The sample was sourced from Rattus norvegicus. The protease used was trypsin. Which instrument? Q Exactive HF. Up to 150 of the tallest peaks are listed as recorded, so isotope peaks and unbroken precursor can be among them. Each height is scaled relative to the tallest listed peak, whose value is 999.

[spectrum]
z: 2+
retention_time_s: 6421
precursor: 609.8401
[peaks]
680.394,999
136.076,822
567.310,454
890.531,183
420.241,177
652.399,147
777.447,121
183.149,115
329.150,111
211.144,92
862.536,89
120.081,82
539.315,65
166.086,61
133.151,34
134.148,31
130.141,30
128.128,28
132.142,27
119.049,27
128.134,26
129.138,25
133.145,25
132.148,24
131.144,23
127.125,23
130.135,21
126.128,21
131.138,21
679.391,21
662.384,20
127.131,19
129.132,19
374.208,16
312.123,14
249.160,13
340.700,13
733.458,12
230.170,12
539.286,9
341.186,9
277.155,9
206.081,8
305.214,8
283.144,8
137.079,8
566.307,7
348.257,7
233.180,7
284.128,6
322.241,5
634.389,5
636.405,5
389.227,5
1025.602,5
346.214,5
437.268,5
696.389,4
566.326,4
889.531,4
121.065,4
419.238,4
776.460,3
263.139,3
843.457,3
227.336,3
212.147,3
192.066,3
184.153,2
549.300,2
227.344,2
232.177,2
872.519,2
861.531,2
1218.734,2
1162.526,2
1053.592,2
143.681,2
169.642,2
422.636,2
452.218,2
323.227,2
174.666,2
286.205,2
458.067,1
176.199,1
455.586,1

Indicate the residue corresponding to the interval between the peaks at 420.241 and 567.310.
The residue mass of phenylalanine (F) is 147.068, which matches the gap of 147.069.

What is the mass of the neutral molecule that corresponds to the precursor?
The calculation (m/z − 1.00728) × 2 returns 1217.666 Da.

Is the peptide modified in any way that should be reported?
Yes, record a TMTpro tag on the N-terminus.

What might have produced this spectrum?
{"[TMTpro]-DFLPLYF": "99%"}

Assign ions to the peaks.
b3 at 680.394, Imm-Y at 136.076, b2 at 567.310, b5 at 890.531, b1 at 420.241, a3 at 652.399, b4 at 777.447, LP-CO internal at 183.149, y2 at 329.150, LP internal at 211.144, a5 at 862.536, Imm-F at 120.081, a2 at 539.315, y1 at 166.086, reporter at 133.151, reporter at 134.148, reporter at 130.141, reporter at 128.128, reporter at 132.142, reporter at 128.134, reporter at 129.138, reporter at 133.145, reporter at 132.148, reporter at 131.144, reporter at 127.125, reporter at 130.135, reporter at 126.128, reporter at 131.138, b3-H2O at 662.384, reporter at 127.131, reporter at 129.132, PLY internal at 374.208, LY-CO internal at 249.160, y4 at 539.286, LY internal at 277.155, tag ion at 305.214, Imm-Y iso1 at 137.079, a6 at 1025.602, LP internal iso1 at 212.147, LP-CO internal iso1 at 184.153, b2-H2O at 549.300, b5-H2O at 872.519, b6 at 1053.592